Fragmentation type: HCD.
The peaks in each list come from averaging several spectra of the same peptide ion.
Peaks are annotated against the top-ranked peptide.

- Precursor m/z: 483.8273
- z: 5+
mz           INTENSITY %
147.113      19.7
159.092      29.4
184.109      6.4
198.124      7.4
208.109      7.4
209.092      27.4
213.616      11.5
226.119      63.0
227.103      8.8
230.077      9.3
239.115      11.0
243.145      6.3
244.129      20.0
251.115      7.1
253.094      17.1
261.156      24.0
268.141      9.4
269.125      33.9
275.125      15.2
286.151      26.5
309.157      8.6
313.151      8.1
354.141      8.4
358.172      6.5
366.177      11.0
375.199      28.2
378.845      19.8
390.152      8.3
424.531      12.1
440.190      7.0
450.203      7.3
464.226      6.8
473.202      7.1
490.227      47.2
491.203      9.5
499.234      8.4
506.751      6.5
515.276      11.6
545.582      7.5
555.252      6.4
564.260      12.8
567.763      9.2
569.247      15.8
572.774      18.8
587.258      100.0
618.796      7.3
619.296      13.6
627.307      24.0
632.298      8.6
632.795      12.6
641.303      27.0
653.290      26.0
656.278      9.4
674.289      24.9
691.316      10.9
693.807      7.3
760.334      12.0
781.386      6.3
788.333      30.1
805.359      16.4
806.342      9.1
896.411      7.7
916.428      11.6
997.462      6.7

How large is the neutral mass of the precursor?
Applying (m/z − 1.00728) × 5 yields 2414.100 Da.

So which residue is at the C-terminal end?
It is lysine (K).

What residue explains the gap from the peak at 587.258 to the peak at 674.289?
The residue mass of serine (S) is 87.032, which matches the gap of 87.031.

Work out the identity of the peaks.
y1: 147.113
immonium W: 159.092
int. DN: 230.077
int. HT: 239.115
y2-H2O: 243.145
y2-NH3: 244.129
int. DH: 253.094
y2: 261.156
b2-H2O: 268.141
b2-NH3: 269.125
int. HH: 275.125
b2: 286.151
int. HTD: 354.141
y3-NH3: 358.172
int. IDH: 366.177
y3: 375.199
y9+++: 378.845
int. DHH: 390.152
y10+++: 424.531
b7-NH3++: 450.203
y4-NH3: 473.202
y4: 490.227
int. DHHT: 491.203
y8++: 499.234
b8-NH3++: 506.751
b13+++: 545.582
b9-NH3++: 564.260
y9++: 567.763
b4-H2O: 569.247
b9++: 572.774
b4: 587.258
b10-H2O++: 632.298
b10-NH3++: 632.795
b10++: 641.303
y5: 653.290
b5-H2O: 656.278
b5: 674.289
y11++: 693.807
a6: 760.334
y6: 781.386
b6: 788.333
y7: 896.411
b7: 916.428
y8: 997.462

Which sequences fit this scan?
ERWDSNKIDHHTDKYDNNK, 99%